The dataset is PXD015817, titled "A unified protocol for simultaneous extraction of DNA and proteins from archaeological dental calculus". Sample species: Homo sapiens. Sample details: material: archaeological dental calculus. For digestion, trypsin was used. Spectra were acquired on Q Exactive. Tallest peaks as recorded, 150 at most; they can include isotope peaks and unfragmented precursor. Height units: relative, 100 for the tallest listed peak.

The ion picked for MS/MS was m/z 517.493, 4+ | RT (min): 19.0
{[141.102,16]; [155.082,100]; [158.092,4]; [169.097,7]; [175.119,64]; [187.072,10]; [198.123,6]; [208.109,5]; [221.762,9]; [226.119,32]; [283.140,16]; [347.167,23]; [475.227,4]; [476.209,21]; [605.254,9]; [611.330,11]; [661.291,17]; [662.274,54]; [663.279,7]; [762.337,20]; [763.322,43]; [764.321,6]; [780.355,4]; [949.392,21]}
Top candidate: GPAGPQGPRGDKGETGEQ[Deamidated]GDR - almost certain
Elemental formula: C82H131N29O34
Calculated mass: 2065.9413 Da
Matched intensity: 90%
Bond coverage: 11 of 20
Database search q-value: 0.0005
From protein: Collagen alpha-1(I) chain (COL1A1, P02452)
Position in protein: 1085-1105
Taxon: Homo sapiens
Precursor neutral mass: 2065.943 Da
Order not fixed by the main ion series: G1-P2, P5-Q6, G7-K12, G13-E14, G19-D20
Peak labels: 141.102 [internal PA-28]; 155.082 [b2]; 158.092 [y1-17]; 169.097 [internal PA]; 175.119 [y1]; 187.072 [internal GE]; 198.123 [a3]; 208.109 [b3-18]; 226.119 [b3]; 283.140 [b4]; 347.167 [y3]; 476.209 [y4]; 605.254 [y5]; 611.330 [internal PRGDKG]; 662.274 [y6]; 663.279 [y6 iso1]; 763.322 [y7]; 764.321 [y7 iso1]; 780.355 [y15^2]; 949.392 [y9]